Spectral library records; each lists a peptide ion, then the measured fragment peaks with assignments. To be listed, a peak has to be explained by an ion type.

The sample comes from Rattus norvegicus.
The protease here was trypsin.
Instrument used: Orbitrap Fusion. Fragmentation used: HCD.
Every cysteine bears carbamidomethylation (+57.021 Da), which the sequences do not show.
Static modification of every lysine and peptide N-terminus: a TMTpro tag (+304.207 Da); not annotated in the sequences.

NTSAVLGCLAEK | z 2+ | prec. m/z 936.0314
305.21 : 61 [whole tag];
391.26 : 10 [a1];
419.26 : 76 [b1];
451.32 : 100 [y1];
492.31 : 6 [a2];
520.30 : 9 [b2];
580.36 : 12 [y2];
607.34 : 12 [b3];
651.40 : 13 [y3];
678.37 : 36 [b4];
749.45 : 6 [a5];
764.48 : 6 [y4];
777.44 : 36 [b5];
890.53 : 15 [b6];
927.52 : 6 [precursor-NH3++];
981.53 : 17 [y6];
1094.62 : 8 [y7];
1107.58 : 8 [b8];
1108.58 : 9 [b8 isotope]
Confidence: 99%